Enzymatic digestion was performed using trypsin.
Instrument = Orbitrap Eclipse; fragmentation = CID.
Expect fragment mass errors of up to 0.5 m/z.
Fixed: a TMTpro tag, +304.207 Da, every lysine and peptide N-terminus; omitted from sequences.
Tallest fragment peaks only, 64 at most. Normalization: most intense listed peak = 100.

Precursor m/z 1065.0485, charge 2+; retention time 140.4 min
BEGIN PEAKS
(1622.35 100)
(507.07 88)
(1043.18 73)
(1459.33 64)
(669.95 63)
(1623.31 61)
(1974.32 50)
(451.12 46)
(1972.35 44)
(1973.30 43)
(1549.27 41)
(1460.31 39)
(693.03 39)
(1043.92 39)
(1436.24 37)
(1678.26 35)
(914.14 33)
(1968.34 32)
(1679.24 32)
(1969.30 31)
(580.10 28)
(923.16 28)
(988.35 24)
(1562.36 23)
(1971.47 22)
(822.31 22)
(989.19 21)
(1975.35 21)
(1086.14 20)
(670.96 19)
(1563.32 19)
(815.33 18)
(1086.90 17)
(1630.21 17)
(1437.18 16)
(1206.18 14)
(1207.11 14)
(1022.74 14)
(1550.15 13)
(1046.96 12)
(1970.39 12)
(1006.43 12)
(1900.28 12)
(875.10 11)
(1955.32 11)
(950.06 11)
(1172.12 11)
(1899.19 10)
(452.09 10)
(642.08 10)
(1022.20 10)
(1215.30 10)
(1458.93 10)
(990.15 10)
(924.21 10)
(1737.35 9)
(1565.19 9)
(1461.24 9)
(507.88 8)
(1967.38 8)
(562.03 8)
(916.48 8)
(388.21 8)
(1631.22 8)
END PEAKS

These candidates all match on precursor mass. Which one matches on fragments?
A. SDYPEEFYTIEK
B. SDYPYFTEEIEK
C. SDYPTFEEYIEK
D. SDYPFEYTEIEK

The answer is D, SDYPFEYTEIEK.

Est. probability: 0.99
Interpreted peaks: 451.12 -> y1; 580.10 -> y2; 693.03 -> y3; 822.31 -> y4; 923.16 -> y5; 1086.14 -> y6; 1215.30 -> y7; 1459.33 -> y9; 1622.35 -> y10; 507.07 -> b2; 669.95 -> b3; 914.14 -> b5; 1043.18 -> b6; 1206.18 -> b7; 1436.24 -> b9; 1549.27 -> b10; 562.03 -> y2-18; 642.08 -> a3; 452.09 -> y1 M+1; 507.88 -> b2 M+1; 670.96 -> b3 M+1; 924.21 -> y5 M+1; 1437.18 -> b9 M+1; 1460.31 -> y9 M+1; 1550.15 -> b10 M+1; 1623.31 -> y10 M+1